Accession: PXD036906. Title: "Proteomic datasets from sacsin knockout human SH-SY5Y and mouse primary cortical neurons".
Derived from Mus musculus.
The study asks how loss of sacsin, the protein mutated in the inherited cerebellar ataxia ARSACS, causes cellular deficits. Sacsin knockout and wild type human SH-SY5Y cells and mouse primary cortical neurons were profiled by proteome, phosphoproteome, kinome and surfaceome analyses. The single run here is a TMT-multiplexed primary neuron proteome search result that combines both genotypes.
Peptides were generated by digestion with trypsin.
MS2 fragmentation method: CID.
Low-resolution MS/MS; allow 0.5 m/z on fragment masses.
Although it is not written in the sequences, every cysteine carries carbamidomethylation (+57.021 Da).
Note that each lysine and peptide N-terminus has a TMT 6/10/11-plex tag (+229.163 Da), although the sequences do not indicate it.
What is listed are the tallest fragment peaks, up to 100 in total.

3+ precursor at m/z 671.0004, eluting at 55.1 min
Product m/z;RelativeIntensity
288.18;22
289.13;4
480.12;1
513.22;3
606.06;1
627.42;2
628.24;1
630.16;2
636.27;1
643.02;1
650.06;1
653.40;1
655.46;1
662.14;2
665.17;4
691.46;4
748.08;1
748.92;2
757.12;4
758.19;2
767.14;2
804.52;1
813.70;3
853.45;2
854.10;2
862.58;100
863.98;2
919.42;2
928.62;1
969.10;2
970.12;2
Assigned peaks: 288.18 y2 +IR, 630.16 y5 +NID, 757.12 b4, 854.10 b5 +P, 969.10 b6 +D, 691.46 b9 2+ +QFH, 862.58 b12 2+ +NID, 758.19 b4 13C, 970.12 b6 13C
Best match: YSYNPDQFHNIDIR
ID confidence: 99%
Molecular formula: C88[13C]4H132N23[15N]O27 | Monoisotopic mass: 2009.9798 Da | Error: -0.2 ppm | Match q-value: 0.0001 | Protein match: E3 ubiquitin-protein ligase HECW1 (Hecw1, Q8K4P8) | Measured neutral mass: 2009.979 Da